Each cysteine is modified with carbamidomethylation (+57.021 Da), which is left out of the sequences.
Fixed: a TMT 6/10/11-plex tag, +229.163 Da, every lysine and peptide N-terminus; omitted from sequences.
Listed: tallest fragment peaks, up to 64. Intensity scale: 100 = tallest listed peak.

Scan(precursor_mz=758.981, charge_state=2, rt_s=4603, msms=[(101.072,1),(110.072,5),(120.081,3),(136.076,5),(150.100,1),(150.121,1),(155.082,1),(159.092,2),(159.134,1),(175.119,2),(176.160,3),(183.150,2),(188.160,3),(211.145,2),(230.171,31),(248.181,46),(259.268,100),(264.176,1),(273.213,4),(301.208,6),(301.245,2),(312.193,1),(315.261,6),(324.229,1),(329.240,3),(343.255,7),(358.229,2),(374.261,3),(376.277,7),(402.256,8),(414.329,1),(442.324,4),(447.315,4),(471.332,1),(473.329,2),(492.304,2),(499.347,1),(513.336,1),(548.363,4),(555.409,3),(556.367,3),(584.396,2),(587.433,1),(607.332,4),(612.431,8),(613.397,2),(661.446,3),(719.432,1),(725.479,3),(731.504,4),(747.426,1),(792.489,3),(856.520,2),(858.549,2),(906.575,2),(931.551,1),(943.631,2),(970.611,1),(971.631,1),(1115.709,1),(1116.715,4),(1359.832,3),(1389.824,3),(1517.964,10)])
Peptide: ATPIIMLTAK (confidence 0.90)
Modifications: only the fixed ones | Share of listed intensity explained: 23% | Cleavages seen: 7 of 9 | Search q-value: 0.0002 | From protein: Transcriptional regulatory protein ResD (resD, P35163) | Protein's organism: Bacillus subtilis | Order taken from the database: P3-I5
Ions assigned:
230.171  tag ion
273.213  a1
301.208  b1
374.261  a2
376.277  y1
402.256  b2
447.315  y2
548.363  y3
661.446  y4
725.479  b5
792.489  y5
856.520  b6
1115.709  y8

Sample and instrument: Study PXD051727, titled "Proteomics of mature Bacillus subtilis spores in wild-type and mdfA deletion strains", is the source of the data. The sample was prepared from Bacillus subtilis PY79. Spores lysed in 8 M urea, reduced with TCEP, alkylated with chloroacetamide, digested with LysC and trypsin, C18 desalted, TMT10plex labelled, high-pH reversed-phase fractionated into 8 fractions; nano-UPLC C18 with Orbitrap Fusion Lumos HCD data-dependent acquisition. Recorded for this sample: strain: PY79; material: mature spores; extract: high pH reversed-phase peptide fraction; fraction: 8. Digestion was done with trypsin.